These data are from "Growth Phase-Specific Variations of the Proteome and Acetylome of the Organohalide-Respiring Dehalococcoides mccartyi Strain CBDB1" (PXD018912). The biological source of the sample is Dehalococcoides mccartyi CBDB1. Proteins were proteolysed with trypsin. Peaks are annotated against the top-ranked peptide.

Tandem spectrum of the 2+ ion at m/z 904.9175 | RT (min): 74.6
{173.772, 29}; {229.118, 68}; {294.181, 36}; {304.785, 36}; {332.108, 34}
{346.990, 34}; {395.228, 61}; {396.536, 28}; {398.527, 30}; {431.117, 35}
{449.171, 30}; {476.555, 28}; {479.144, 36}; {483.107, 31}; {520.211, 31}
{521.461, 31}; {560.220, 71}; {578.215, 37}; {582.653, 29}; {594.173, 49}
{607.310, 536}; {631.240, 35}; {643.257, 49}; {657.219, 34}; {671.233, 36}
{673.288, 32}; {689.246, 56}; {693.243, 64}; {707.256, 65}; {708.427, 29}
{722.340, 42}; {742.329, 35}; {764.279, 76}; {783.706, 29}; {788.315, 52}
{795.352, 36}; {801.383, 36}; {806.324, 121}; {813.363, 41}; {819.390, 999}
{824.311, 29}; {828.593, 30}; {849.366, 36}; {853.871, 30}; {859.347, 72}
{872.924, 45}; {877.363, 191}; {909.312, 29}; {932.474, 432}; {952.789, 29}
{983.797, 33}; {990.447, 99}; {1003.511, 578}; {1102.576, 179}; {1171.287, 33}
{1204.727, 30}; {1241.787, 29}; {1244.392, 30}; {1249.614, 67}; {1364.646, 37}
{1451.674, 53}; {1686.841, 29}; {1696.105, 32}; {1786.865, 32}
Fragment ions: 229.12 is b(2); 294.18 is y(2); 332.11 is internal DES; 395.23 is y(3); 449.17 is internal SDM(ox)V; 479.14 is internal ESDM(ox); 560.22 is b(5); 607.31 is y(5); 643.26 is b(6)-CH4SO; 673.29 is internal PDPDTF; 689.25 is b(6)-H2O; 707.26 is b(6); 722.34 is y(6); 742.33 is b(7)-CH4SO; 788.32 is b(7)-H2O; 801.38 is y(7)-H2O; 806.32 is b(7); 813.36 is b(8)-CH4SO; 819.39 is y(7); 849.37 is a(8); 859.35 is b(8)-H2O; 872.92 is p-CH4SO²⁺; 877.36 is b(8); 932.47 is y(8); 990.45 is b(9); 1003.51 is y(9); 1102.58 is y(10); 1249.61 is y(11); 1364.65 is y(12); 1451.67 is y(13)
Matches: {"IDESDM(ox)VALPDPDTFK": "confident"}
Mods: oxidation on M6
Chemical formula: C78H121N17O30S
Error: +1.0 ppm
Explained intensity: 78%
Bond coverage: 12 of 15